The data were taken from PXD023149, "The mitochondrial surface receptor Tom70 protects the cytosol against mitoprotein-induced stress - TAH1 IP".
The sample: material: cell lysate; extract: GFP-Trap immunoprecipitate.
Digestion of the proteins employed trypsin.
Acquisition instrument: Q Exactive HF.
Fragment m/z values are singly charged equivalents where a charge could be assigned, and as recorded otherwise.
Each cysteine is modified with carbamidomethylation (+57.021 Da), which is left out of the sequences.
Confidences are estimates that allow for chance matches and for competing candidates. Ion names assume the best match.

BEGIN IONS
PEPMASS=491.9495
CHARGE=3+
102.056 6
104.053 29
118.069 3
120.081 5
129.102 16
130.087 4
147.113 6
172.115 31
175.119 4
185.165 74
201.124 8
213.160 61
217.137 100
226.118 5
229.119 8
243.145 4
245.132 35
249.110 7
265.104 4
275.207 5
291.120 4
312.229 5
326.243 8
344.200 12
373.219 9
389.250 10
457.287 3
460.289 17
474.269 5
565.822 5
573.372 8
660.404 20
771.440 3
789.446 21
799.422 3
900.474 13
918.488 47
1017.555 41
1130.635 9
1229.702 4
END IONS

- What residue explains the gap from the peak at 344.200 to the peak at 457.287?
  The match is leucine or isoleucine (L/I): gap 113.087, residue mass 113.084.

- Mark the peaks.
  147.113 [y1], 275.207 [y2], 389.250 [y3], 460.289 [y4], 573.372 [y5], 660.404 [y6], 789.446 [y7], 918.488 [y8], 1017.555 [y9], 1130.635 [y10], 565.822 [y10++], 1229.702 [y11], 245.132 [b2], 344.200 [b3], 457.287 [b4], 129.102 [y1-H2O], 130.087 [y1-NH3], 771.440 [y7-H2O], 900.474 [y8-H2O], 217.137 [a2], 185.165 [internal LV-CO], 201.124 [internal SL], 213.160 [internal LV], 229.119 [internal VE], 243.145 [internal NK], 312.229 [internal VLV], 326.243 [internal LVL], 102.056 [E immonium], 104.053 [M immonium]

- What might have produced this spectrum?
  {"MLVLVEESLANKK": 0.99}